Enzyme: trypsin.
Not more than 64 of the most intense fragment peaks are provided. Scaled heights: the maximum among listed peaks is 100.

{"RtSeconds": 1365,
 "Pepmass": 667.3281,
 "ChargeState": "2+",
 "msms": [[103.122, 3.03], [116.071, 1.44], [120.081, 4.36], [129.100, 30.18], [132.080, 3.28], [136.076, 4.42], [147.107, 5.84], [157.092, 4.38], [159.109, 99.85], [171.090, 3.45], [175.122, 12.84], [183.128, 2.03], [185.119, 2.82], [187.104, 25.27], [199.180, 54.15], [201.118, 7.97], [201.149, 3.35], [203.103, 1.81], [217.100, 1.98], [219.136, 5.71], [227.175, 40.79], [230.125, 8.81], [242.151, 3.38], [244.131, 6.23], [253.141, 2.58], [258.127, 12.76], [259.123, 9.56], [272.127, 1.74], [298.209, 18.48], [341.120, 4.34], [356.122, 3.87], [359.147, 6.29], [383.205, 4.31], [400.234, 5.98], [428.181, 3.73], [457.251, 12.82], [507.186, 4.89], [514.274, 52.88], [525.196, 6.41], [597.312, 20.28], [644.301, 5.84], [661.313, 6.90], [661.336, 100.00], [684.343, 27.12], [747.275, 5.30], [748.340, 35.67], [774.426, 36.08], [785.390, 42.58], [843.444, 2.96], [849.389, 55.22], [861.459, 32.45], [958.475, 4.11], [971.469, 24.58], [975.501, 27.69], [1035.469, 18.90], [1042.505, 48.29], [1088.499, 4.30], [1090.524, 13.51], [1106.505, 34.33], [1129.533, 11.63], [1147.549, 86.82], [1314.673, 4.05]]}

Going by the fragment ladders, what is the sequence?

The precursor, m/z 667.3281 with charge state 2+, has neutral mass 1332.642 Da.

Beginning at water plus a proton (19.018), read the y ions from the C-terminus:
y 400.234: +381.216 = a stretch that the mass alone does not identify
y 457.251: +57.017 = G
y 514.274: +57.023 = G
y 661.336: +147.062 = F
y 774.426: +113.090 = L/I
y 861.459: +87.033 = S
y 975.501: +114.042 = N
y 1090.524: +115.023 = D
y 1147.549: +57.025 = G
From the last y ion to the whole peptide (MH+): 186.10 = a mass that would fit S + V

Together the steps give <186.10>GDNSLFGG<381.216>, with each open stretch written as its mass. Any L could be I.

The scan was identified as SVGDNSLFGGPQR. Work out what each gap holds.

186.10 Da is SV, whose residues add up to 186.100.
381.216 Da is PQR, whose residues add up to 381.212.
The peptide's calculated mass is 1332.642 Da.

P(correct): 0.99
Matched peaks: [(120.081, "immonium F"), (244.131, "b3"), (383.205, "y3-NH3"), (400.234, "y3"), (457.251, "y4"), (514.274, "y5"), (661.336, "y6"), (774.426, "y7"), (843.444, "y8-H2O"), (861.459, "y8"), (958.475, "y9-NH3"), (975.501, "y9"), (1090.524, "y10"), (1129.533, "y11-H2O"), (1147.549, "y11")]
Probable co-eluting peptide: LIAWTSPQNM[+15.9949]R/2 at m/z 666.84, with b2 227.175, y5 661.313, y6 748.340, y7 849.389, y8 1035.469, y9 1106.505